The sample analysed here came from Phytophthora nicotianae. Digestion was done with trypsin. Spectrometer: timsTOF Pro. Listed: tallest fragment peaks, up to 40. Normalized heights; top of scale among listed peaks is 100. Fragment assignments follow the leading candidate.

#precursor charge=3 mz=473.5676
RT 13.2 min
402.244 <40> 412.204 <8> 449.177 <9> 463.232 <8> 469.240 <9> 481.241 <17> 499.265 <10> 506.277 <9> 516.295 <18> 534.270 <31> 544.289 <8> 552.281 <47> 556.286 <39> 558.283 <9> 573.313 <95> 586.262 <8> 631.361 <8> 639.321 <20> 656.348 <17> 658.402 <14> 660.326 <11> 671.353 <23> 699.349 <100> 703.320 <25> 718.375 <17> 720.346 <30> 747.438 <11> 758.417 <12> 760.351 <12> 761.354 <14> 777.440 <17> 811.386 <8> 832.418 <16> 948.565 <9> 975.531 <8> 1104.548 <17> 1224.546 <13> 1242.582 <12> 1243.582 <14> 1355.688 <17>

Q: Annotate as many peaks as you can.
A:
- b6, 699.35
- y6, 573.31
- b5, 552.28
- y4, 402.24
- y6-NH3, 556.29
- b5-H2O, 534.27
- y7, 720.35
- y7-NH3, 703.32
- a6, 671.35
- y5, 516.30
- y7-CH4SO, 656.35
- y11-CH4SO, 1104.55
- b4, 481.24
- y5-NH3, 499.27
- b4-H2O, 463.23

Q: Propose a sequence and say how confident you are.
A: LHETAFM(+15.99)GNGLGR, probability 0.99

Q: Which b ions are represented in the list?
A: b4, b5 and b6.